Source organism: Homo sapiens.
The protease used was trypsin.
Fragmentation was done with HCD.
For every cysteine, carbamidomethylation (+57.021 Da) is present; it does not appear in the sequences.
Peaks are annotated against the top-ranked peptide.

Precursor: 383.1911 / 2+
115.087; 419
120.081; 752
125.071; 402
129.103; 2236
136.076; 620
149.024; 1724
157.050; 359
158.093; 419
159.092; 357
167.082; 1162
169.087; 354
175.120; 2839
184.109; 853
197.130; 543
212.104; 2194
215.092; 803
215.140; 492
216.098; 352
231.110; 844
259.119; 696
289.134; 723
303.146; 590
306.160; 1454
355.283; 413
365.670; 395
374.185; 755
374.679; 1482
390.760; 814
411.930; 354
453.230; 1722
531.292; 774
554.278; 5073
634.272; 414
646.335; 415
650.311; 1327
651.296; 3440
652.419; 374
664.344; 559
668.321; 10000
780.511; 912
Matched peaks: 120.081 (imm. F), 158.093 (y1-NH3), 175.120 (y1), 184.109 (a2), 212.104 (b2), 216.098 (int. NT), 289.134 (y2-NH3), 306.160 (y2), 374.185 (precursor-H2O(2+)), 374.679 (precursor-NH3(2+)), 453.230 (y3), 554.278 (y4), 650.311 (y5-H2O), 651.296 (y5-NH3), 668.321 (y5)
Top candidate: PNTFMR
Estimated confidence: very strong, 99%
Modified residues: none
Formula: C33H52N10O9S
Calculated monoisotopic mass: 764.3639 Da
Mass error: +4.8 ppm
Explained intensity: 66%
Protein: Eukaryotic translation initiation factor 4 gamma 3 (EIF4G3, O43432)
Order taken from the database: none